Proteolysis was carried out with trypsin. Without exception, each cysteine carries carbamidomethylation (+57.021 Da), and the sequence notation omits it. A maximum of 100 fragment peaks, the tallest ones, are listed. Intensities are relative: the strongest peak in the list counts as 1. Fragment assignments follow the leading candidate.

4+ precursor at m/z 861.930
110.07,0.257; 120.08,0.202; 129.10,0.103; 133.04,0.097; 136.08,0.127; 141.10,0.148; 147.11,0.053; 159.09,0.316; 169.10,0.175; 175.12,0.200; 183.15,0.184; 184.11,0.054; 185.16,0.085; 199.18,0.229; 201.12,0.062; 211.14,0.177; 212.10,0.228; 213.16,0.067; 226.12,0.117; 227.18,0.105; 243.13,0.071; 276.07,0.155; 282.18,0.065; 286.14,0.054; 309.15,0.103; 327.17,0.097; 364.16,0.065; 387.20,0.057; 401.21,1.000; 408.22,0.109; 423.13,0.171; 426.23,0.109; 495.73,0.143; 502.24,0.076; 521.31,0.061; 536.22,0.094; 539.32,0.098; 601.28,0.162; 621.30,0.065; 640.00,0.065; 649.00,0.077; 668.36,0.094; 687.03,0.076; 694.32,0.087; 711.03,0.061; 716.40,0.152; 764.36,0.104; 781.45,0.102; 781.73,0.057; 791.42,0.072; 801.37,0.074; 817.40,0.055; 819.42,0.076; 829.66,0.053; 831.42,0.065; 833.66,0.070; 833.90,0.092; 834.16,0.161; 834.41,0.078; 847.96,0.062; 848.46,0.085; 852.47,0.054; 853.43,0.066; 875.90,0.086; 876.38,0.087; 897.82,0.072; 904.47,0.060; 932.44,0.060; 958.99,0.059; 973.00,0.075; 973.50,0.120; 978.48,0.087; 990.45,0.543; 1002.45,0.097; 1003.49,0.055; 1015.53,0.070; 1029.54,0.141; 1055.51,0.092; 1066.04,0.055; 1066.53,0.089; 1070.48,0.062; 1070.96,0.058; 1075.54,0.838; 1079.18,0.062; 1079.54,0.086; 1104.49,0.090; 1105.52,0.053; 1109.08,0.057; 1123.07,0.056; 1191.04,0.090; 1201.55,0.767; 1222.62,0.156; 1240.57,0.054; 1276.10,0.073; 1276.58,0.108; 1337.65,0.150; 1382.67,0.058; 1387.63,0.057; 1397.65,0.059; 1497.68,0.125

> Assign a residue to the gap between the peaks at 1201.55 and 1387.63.
Spacing 186.08 -> tryptophan (W), residue mass 186.08.

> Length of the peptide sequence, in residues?
31 residues in total.

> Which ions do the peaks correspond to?
175.12 [y1+ +R], 401.21 [y3+ +PE], 764.36 [y6+ +TFD], 990.45 [y8+ +PE], 495.73 [y8++], 1104.49 [y9+ +N], 1201.55 [y10+ +P], 601.28 [y10++], 1387.63 [y11+ +W], 694.32 [y11++], 875.90 [y14++ +PEH], 1070.48 [y17++ +HHD], 1191.04 [y20++ +GAL], 1240.57 [y21++ +V], 1276.10 [y22++ +A], 833.66 [y30++++], 211.14 [b2+ +IP], 282.18 [b3+ +A], 539.32 [b6+ +GTV], 781.45 [b8+ +LE], 847.96 [b17++], 1029.54 [b20++ +PEH], 876.38 [y7-NH3+], 521.31 [b6-H2O+], 183.15 [a2+], 141.10 [int(PA-CO)], 169.10 [int(PA)], 184.11 [int(PN-CO)], 185.16 [int(VL-CO)], 201.12 [int(TV)], 212.10 [int(PN)], 213.16 [int(VL)], 226.12 [int(PAG)], 243.13 [int(LE)], 309.15 [int(PNP)], 327.17 [int(PAGT)], 364.16 [int(PEH)], 426.23 [int(PAGTV)], 110.07 [Imm-H], 120.08 [Imm-F], 159.09 [Imm-W], 833.90 [y30++++ isotope], 834.16 [y30++++ 2nd isotope], 834.41 [y30++++ 3rd isotope], 848.46 [b17++ isotope]

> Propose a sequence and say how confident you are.
IPAGTVLEIAVGALHHDPEHWPNPETFDPER
Reliability: 0.99
Close rivals: none